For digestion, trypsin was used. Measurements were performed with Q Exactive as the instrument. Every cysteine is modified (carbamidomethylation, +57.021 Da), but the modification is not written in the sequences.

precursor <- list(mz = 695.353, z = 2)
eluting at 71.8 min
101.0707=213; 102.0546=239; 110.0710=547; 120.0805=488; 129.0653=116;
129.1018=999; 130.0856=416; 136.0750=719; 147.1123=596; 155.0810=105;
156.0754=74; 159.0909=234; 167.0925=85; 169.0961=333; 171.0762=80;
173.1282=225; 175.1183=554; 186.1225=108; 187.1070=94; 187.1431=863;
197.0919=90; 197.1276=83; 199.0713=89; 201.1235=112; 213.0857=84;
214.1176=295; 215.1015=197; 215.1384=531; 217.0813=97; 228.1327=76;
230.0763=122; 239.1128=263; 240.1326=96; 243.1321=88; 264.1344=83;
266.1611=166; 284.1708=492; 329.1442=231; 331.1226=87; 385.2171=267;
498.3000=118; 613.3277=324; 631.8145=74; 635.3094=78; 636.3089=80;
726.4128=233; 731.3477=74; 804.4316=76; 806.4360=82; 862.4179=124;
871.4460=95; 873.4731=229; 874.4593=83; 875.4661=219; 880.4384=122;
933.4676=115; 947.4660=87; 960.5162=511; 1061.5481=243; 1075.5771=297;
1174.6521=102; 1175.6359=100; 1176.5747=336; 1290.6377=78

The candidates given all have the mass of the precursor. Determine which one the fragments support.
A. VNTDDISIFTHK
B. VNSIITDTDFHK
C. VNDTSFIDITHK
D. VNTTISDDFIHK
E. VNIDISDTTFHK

Answer: C
In terms of matched b and y ions, the counts are 7 for A, 5 for B, 13 for C, 6 for D and 5 for E.

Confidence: 0.99
Labelled peaks:
y(1)-H2O 129.1018
y(1) 147.1123
imm H 110.0710
y(8) 960.5162
y(2) 284.1708
imm F 120.0805
y(1)-NH3 130.0856
y(10) 1176.5747
y(5) 613.3277
b(2) 214.1176
y(3) 385.2171
y(9) 1061.5481
y(6) 726.4128
b(3) 329.1442
y(7) 873.4731
y(2)-H2O 266.1611
y(4) 498.3000
a(2) 186.1225
b(2)-NH3 197.0919
internal NDT 331.1226
y(11) 1290.6377